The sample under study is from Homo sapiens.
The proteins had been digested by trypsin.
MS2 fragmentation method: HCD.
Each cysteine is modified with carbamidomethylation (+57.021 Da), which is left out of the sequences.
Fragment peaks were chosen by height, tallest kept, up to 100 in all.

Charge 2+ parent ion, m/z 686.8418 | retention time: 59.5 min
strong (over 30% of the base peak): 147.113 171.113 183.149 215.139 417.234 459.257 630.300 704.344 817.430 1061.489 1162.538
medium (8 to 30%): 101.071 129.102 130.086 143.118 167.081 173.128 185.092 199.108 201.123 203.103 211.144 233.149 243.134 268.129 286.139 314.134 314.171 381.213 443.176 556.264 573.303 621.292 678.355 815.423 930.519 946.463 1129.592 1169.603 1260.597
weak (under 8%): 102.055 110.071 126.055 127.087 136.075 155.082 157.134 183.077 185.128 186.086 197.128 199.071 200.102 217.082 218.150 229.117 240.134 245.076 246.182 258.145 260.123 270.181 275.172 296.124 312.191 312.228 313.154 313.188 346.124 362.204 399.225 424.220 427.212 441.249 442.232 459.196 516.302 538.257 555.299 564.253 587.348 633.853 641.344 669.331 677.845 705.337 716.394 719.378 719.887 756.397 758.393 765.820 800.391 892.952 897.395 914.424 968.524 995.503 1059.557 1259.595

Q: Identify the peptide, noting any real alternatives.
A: LPTDELMNPSQK
How sure: near certain, 99%
Alternatives: nothing close

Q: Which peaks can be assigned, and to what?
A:
Q immonium 101.071
E immonium 102.055
y1-H2O 129.102
y1-NH3 130.086
y1 147.113
PS-H2O internal 167.081
PT-CO internal 171.113
a2 183.149
PS internal 185.092
TD-H2O internal 199.071
PT internal 199.108
b2 211.144
EL-CO internal 215.139
TD internal 217.082
EL internal 243.134
DE internal 245.076
y2-NH3 258.145
y2 275.172
PTD-H2O internal 296.124
b3 312.191
PTD internal 314.134
TDE internal 346.124
y3 362.204
a4 399.225
b4 427.212
y4-H2O 441.249
y4-NH3 442.232
PTDE internal 443.176
y4 459.257
b5-H2O 538.257
y5-H2O 555.299
b5 556.264
y5 573.303
y11-H2O++ 621.292
y11++ 630.300
precursor-H2O++ 677.845
y6 704.344
b7 800.391
y7 817.430
b8-NH3 897.395
b8 914.424
y8 946.463
y9 1061.489
y10 1162.538
y11 1259.595